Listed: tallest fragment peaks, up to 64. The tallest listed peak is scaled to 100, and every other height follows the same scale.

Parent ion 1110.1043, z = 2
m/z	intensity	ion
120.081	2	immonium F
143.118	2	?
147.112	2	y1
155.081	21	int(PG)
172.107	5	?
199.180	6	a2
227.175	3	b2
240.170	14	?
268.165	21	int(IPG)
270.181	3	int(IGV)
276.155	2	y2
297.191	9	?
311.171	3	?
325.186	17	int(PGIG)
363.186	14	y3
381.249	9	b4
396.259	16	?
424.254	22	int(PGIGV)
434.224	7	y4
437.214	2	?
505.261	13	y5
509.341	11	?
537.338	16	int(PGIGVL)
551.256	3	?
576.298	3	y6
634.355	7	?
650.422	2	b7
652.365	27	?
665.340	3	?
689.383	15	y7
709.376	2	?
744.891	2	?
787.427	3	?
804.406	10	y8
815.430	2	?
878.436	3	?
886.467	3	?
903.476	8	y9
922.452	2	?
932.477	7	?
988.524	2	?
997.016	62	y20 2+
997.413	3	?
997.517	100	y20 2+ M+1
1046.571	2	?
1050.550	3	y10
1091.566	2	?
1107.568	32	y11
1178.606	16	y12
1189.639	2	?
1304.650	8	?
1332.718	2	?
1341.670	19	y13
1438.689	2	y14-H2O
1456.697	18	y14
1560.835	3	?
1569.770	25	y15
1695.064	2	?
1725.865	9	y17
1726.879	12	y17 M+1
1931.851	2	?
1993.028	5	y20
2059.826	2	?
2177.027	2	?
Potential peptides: {"LIPGIGVLDYAGFVDLAAASEK": "near certain"}
Bonds covered: 18 of 21 | Protein's organism: Candidatus Thiodictyon

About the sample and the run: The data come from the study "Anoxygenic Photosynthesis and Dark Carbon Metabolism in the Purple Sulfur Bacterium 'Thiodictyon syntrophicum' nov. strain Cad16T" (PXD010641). The biological material was derived from Candidatus Thiodictyon syntrophicum str. Cad16. Recorded for this sample: strain: Cad16T; genome: GCA_002813775.1; material: cells from in situ dialysis bag culture; medium: autotrophic Pfennig's medium II; setting: Lake Cadagno chemocline, in situ. Digested with trypsin. For these measurements the instrument was Q Exactive and fragmentation was done by HCD.